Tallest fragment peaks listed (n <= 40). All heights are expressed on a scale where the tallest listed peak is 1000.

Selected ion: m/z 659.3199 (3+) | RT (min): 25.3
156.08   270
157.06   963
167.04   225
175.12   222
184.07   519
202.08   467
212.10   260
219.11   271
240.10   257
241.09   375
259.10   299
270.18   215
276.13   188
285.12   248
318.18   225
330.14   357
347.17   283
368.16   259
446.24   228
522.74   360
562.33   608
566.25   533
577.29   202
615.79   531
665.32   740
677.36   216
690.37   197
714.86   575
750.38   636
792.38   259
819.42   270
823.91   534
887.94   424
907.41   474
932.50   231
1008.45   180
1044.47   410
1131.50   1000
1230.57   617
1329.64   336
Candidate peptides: {"[Carbamidomethyl]-GSGAFAVVVSHDDDKGTTR": "more likely than not, 70%", "anything else": "less likely, 30%"}
Ion assignments:
y1 175.12
b2-H2O 184.07
b2 202.08
internal-AF 219.11
b3-H2O 241.09
b3 259.10
internal-AVV 270.18
internal-GAF 276.13
internal-FAV 318.18
b4 330.14
internal-GAFA 347.17
y9++ 522.74
y5 562.33
y10++ 566.25
y11++ 615.79
y12++ 665.32
y6 677.36
y13++ 714.86
y14++ 750.38
y7 792.38
y15++ 823.91
y17++ 887.94
y8 907.41
y9 1044.47
y10 1131.50
y11 1230.57
y12 1329.64

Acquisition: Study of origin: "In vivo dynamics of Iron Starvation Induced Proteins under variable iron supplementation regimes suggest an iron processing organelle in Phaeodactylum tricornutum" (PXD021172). This sample is of Phaeodactylum tricornutum origin. Recorded for this sample: material: cells. Protease for the digest: trypsin. The mass spectrometer used for acquisition was Q Exactive Plus.